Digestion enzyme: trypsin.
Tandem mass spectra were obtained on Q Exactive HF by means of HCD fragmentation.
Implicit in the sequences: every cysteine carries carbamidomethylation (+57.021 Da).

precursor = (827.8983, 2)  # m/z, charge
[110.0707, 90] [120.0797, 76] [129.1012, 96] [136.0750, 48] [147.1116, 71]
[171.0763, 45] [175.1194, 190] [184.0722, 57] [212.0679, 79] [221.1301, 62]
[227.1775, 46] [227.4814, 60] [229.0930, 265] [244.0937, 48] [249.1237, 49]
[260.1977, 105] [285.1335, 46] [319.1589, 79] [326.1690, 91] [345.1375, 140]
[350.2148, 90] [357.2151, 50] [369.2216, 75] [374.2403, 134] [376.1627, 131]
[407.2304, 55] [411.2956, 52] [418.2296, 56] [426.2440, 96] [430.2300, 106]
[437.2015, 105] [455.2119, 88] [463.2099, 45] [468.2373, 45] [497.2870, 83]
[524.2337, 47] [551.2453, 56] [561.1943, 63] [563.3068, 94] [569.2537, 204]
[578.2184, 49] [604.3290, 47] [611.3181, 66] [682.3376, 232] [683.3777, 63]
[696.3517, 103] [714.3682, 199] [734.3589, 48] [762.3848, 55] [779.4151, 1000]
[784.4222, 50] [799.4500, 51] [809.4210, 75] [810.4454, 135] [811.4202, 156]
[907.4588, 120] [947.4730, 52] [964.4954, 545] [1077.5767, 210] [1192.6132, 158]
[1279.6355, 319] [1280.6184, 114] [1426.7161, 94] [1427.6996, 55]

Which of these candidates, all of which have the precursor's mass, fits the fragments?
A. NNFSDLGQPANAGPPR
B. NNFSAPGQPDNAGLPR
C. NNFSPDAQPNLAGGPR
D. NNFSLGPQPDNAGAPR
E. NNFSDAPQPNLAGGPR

A, namely NNFSDLGQPANAGPPR. Matching b and y ions: 15 for A, 6 for B, 6 for C, 6 for D and 8 for E.

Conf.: confident
Peak labels: {"175.1194": "y1", "369.2216": "y3", "426.2440": "y4", "497.2870": "y5", "611.3181": "y6", "779.4151": "y8", "907.4588": "y9", "964.4954": "y10", "1077.5767": "y11", "1192.6132": "y12", "1279.6355": "y13", "1426.7161": "y14", "229.0930": "b2", "376.1627": "b3", "578.2184": "b5", "762.3848": "y8-NH3", "947.4730": "y10-NH3", "212.0679": "b2-NH3", "561.1943": "b5-NH3", "120.0797": "imm F"}